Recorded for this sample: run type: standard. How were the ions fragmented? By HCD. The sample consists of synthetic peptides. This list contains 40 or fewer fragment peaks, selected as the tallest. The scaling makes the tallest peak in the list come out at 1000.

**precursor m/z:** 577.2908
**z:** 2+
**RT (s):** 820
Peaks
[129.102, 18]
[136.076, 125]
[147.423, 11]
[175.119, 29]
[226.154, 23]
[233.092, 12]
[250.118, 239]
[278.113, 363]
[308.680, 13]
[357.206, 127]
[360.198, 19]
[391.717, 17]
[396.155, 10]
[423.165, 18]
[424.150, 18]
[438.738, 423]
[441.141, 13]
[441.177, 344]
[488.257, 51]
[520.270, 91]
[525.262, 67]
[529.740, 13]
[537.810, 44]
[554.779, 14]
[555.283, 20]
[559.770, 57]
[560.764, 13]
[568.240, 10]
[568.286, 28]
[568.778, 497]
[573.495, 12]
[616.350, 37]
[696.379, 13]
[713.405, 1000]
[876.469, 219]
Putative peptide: NYYPKQNAR
ID confidence: high
Competing matches: none in contention
Modified residues: none
Molecular formula: C51H76N16O15
Monoisotopic mass: 1152.5676 Da
Precursor error: -0.5 ppm
Bonds covered: 7 of 8
Observed mass: 1152.567 Da
Assignments: Imm-Y (136.076) | y1+ (175.119) | internal PK (226.154) | a2+ (250.118) | b2+ (278.113) | y5++ (308.680) | y6++ (357.206) | y3+ (360.198) | b3-H2O+ (423.165) | b3-NH3+ (424.150) | y7++ (438.738) | b3+ (441.177) | y4+ (488.257) | y8++ (520.270) | prec-H2O++ (568.286) | prec-NH3++ (568.778) | y5+ (616.350) | y6-NH3+ (696.379) | y6+ (713.405) | y7+ (876.469)